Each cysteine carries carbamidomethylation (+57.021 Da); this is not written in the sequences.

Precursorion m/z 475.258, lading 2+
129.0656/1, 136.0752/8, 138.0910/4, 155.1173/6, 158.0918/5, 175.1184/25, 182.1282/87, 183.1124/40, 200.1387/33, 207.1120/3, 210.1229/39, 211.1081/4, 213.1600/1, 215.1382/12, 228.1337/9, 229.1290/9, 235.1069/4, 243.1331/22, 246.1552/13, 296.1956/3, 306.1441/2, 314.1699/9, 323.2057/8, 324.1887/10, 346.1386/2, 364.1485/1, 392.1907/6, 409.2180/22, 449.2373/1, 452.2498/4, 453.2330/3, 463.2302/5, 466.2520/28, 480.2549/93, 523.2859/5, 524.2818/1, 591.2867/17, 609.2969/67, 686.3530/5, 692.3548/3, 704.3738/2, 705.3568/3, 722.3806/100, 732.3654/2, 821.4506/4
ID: QVLEAYAR
How sure: 99%
PTMs: none
Elemental formula: C42H68N12O13
Matched intensity: 80%
Taxon: Homo sapiens
Measured neutral mass: 948.501 Da
Order not shown by the fragments: none
Identified fragments:
m/z 722.3806: y6
m/z 480.2549: y4
m/z 609.2969: y5
m/z 210.1229: b2-H2O
m/z 200.1387: a2
m/z 466.2520: precursor-H2O 2+
m/z 175.1184: y1
m/z 409.2180: y3
m/z 243.1331: LE internal
m/z 591.2867: y5-H2O
m/z 246.1552: y2
m/z 215.1382: LE-CO internal
m/z 324.1887: b3-NH3
m/z 229.1290: y2-NH3
m/z 228.1337: b2
m/z 314.1699: LEA internal
m/z 323.2057: b3-H2O
m/z 136.0752: Imm-Y
m/z 392.1907: y3-NH3
m/z 158.0918: y1-NH3
m/z 686.3530: b6-H2O
m/z 523.2859: b5-H2O
m/z 463.2302: y4-NH3
m/z 235.1069: AY internal
m/z 452.2498: b4-H2O
m/z 211.1081: b2-NH3
m/z 821.4506: y7
m/z 705.3568: y6-NH3
m/z 207.1120: AY-CO internal
m/z 453.2330: b4-NH3
m/z 346.1386: EAY-H2O internal
m/z 306.1441: AYA internal
m/z 213.1600: VL internal
m/z 364.1485: EAY internal

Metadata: The sample was obtained from Homo sapiens. For these spectra the fragmentation method was HCD.